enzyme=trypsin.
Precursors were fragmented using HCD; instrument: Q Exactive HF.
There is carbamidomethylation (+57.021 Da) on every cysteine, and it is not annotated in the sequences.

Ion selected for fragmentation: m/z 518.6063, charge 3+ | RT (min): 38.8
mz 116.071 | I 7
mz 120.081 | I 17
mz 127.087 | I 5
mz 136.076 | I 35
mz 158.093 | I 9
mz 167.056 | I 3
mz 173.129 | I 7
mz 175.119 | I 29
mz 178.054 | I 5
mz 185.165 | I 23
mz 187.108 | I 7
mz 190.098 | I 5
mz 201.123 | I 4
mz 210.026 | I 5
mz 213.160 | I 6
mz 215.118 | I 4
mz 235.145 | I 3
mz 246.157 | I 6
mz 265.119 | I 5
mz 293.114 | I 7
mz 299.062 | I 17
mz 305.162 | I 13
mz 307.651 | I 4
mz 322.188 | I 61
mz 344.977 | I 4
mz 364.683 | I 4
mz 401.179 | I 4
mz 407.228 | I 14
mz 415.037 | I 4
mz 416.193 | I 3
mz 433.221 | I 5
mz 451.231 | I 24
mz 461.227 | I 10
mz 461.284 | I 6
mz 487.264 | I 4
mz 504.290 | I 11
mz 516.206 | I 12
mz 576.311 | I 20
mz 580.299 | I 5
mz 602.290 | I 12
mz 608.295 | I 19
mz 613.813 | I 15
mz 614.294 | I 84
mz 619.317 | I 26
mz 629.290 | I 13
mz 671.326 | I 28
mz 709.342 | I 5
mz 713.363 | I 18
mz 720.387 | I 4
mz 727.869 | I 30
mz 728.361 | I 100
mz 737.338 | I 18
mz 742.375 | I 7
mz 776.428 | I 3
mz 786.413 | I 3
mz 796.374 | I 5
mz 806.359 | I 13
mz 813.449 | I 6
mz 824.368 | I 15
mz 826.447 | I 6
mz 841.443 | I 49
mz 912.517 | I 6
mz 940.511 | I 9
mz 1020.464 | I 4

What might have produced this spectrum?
{"VLDREDLVYEFR": "99%"}

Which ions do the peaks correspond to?
mz,ion
120.081,immonium F
136.076,immonium Y
158.093,y1-NH3
175.119,y1
185.165,a2
213.160,b2
265.119,int(YE-CO)
293.114,int(YE)
305.162,y2-NH3
307.651,y4^2+
322.188,y2
364.683,b6^2+
401.179,int(DRE)
433.221,y3-H2O
451.231,y3
516.206,int(DRED)
608.295,b10-NH3^2+
613.813,y9^2+
614.294,y4
671.326,y10^2+
713.363,y5
727.869,y11^2+
728.361,b6
813.449,a7
826.447,y6
841.443,b7
912.517,a8
940.511,b8

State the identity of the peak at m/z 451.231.
m/z 451.231 represents y3, namely the last 3 residues (EFR), charge 1+.

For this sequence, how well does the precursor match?
With a calculated m/z of 518.6035, the error comes to +5.5 ppm.